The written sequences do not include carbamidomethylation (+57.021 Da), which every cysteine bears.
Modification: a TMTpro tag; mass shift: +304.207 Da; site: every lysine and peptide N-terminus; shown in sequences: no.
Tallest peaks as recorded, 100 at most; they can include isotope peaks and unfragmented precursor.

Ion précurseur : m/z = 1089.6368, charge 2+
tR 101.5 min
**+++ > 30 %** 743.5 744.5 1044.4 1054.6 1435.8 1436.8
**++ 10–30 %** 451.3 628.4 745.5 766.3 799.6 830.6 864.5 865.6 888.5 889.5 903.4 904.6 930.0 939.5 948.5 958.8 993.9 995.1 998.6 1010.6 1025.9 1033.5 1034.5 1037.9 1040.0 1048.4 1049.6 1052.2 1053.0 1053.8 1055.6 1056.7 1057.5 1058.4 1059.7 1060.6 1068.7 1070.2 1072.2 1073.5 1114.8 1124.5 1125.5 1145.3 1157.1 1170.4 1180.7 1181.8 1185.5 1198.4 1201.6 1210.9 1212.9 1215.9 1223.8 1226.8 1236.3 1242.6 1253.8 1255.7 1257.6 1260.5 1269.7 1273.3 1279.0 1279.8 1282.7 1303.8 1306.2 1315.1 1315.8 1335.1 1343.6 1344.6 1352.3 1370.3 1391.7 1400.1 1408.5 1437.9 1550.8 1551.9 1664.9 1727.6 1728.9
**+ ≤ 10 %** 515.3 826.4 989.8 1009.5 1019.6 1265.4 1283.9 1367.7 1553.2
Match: PILDPVDFLGLQDK (confidence 0.99)
Calculated monoisotopic mass: 2177.2593 Da
Error: -0.1 ppm
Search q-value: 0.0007
Protein's organism: Homo sapiens
Neutral mass: 2177.259 Da
Labelled peaks:
ion	m/z
y1	451.3
b2	515.3
b3	628.4
b4	743.5
b4 iso1	744.5
y5	864.5
b6	939.5
b7	1054.6
b7 iso1	1055.6
y7	1124.5
y10	1435.8
y11	1550.8

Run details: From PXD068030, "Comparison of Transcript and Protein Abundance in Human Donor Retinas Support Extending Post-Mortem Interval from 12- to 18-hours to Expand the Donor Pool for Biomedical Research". Source organism: Homo sapiens. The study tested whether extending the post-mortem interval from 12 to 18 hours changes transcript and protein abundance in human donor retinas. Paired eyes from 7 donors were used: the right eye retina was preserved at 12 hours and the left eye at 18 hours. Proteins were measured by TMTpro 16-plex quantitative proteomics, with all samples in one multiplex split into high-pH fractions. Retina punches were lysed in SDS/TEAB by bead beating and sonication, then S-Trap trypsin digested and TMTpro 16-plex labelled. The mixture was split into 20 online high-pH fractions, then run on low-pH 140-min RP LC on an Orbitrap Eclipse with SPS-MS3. Sample details: material: retina (macular punch inferior to fovea); mixed in multiplex: post-mortem interval 12 h and 18 h, 7 donors; fraction: high pH fraction 32% acetonitrile. The protease here was trypsin. The mass spectrometer used was Orbitrap Eclipse, with CID as the fragmentation method. Fragment masses are of low resolution, good to about 0.5 m/z.